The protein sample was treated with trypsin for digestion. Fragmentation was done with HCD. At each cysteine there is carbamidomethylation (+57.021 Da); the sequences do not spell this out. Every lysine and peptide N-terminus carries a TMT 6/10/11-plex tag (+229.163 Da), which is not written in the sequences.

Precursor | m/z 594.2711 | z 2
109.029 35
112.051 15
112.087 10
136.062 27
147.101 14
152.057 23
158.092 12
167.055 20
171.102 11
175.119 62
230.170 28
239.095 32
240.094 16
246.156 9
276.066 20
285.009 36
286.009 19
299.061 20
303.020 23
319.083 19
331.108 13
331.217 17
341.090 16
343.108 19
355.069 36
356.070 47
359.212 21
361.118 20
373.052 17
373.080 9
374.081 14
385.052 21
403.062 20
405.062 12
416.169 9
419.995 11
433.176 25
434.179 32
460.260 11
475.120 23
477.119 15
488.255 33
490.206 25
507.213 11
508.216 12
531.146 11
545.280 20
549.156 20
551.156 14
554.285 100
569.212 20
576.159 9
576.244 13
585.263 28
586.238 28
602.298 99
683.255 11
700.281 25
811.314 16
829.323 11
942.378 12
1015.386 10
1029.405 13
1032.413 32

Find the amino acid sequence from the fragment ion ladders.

The 2+ precursor ion, m/z 594.2711, has neutral mass 1186.528 Da.

y ions in order from the C-terminus, measured from water plus a proton (19.018):
y1 175.119: +156.101 = R
y2 246.156: +71.037 = A
y? 586.238: +340.082 = a gap, not read here
y? 700.281: +114.043 = N
y? 829.323: +129.042 = E
The whole peptide (MH+) lies 358.21 above the last y ion, matching E with the terminal +229.16

b-ion series, N-terminus onward, starting at 1.007 (a proton):
b1 359.212: +358.205 = E with the terminal +229.16
b2 488.255: +129.043 = E
b3 602.298: +114.043 = N
b? 942.378: +340.080 = a gap, not read here
Remaining mass between the last b ion and MH+ - H2O: 227.15 = a gap that could be A + R, or L/I + N, or Q + V

Partial sequence: EEN[340.080]AR.

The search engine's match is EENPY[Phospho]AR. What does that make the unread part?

PY[Phospho] accounts for the 340.080 gap (calc. 340.082).
Calculated mass 1186.522 Da; observed 1186.528 Da.

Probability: 99%
Assigned peaks: 112.087 -> imm(R-NH3) | 158.092 -> y1-NH3 | 175.119 -> y1 | 230.170 -> whole tag | 246.156 -> y2 | 331.217 -> a1 | 359.212 -> b1 | 460.260 -> a2 | 488.255 -> b2 | 545.280 -> parent-H3PO4 2+ | 569.212 -> y4-NH3 | 585.263 -> parent-H2O 2+ | 586.238 -> y4 | 602.298 -> b3 | 683.255 -> y5-NH3 | 700.281 -> y5 | 811.314 -> y6-H2O | 829.323 -> y6 | 942.378 -> b5